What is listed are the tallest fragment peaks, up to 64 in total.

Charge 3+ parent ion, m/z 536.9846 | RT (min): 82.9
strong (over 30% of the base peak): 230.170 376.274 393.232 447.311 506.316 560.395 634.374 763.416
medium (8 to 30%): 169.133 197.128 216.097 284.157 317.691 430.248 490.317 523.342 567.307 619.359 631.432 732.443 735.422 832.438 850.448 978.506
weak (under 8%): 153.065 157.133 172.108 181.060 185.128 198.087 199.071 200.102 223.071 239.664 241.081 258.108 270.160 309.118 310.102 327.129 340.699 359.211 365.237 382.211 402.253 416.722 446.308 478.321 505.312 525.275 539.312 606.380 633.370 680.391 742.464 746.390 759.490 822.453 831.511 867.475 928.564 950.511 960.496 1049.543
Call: [TMT6plex]-YIQESQALAK[TMT6plex] (99%)
Elemental formula: C67[13C]8H123N15[15N]2O21
Theoretical neutral mass: 1607.9289 Da
Organism: Homo sapiens
Assigned peaks: internal-AL-CO 157.133, internal-QA-CO 172.108, internal-AL 185.128, internal-SQ-H2O 198.087, internal-QA 200.102, internal-SQ 216.097, cleaved tag 230.170, internal-QE 258.108, a1 365.237, y1 376.274, b1 393.232, y2 447.311, a2 478.321, b2 506.316, y3 560.395, a3 606.380, y4 631.432, b3 634.374, a4 735.422, y5-NH3 742.464, b4-NH3 746.390, y5 759.490, b4 763.416, a5 822.453, b5-H2O 832.438, b5 850.448, a6 950.511, b6-H2O 960.496, b6 978.506, b7 1049.543

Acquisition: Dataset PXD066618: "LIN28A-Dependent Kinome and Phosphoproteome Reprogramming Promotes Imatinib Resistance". Species of origin: Homo sapiens. The study compares the proteome and phosphoproteome of the K562 chronic myeloid leukemia cell line with an imatinib-resistant derivative (ImR), cultured with or without imatinib, to find mediators of tyrosine kinase inhibitor resistance. Further TMT plexes compare ImR cells with LIN28A shRNA knockdown against scrambled control, and K562 cells overexpressing LIN28A against empty vector. Each run is a high-pH fraction of one multiplexed TMT-11plex pool, so conditions are mixed within each run. Experimental condition: material: cells; medium: IMDM with GlutaMAX and 10% fetal bovine serum; extract: pSer/pThr phosphopeptides (Ti4+-IMAC). The proteins were cleaved with trypsin. Instrument used: Q Exactive Plus. Fragmentation used: HCD.